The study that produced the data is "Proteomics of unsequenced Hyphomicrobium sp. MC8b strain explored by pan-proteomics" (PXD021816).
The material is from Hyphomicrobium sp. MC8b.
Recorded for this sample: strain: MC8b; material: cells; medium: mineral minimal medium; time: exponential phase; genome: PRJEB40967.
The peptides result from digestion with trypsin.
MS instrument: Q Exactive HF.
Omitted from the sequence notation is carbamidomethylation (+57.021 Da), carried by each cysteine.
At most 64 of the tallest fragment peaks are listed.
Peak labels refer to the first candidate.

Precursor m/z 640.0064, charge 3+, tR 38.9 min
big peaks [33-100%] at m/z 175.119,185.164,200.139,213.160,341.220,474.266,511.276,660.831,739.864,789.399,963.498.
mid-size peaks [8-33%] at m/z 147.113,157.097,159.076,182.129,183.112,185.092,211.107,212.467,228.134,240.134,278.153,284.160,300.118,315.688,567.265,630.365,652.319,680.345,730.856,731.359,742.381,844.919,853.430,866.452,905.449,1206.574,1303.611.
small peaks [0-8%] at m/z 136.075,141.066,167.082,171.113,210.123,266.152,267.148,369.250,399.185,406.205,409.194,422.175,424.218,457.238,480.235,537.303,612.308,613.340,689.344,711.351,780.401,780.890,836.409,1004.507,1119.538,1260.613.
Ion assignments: imm(Y) (136.075), internal GT-H2O (141.066), internal VG (157.097), internal GT (159.076), internal PS-H2O (167.082), y1 (175.119), internal PS (185.092), a2 (185.164), internal VQ-CO (200.139), b2 (213.160), internal VQ (228.134), internal PSD (300.118), y5²⁺ (315.688), b3 (341.220), internal PSDV (399.185), y8²⁺ (511.276), y10²⁺ (612.308), y5-NH3 (613.340), y5 (630.365), y11-NH3²⁺ (652.319), y11²⁺ (660.831), y12²⁺ (711.351), y13-H2O²⁺ (730.856), y13-NH3²⁺ (731.359), y13²⁺ (739.864), y6-NH3 (742.381), y14-H2O²⁺ (780.401), y14-NH3²⁺ (780.890), y14²⁺ (789.399), y15-NH3²⁺ (844.919), y15²⁺ (853.430), y7-NH3 (905.449), y8-NH3 (1004.507), y9-NH3 (1119.538), y10-NH3 (1206.574)
Candidate: IVQVGTPSDVYER[+14.0157]PTSR [45%] / IVQVGTPSDVYERPTSR[+14.0157] [15%]
Positional isomers that this scan does not fully resolve.
Neutral mass: 1916.997 Da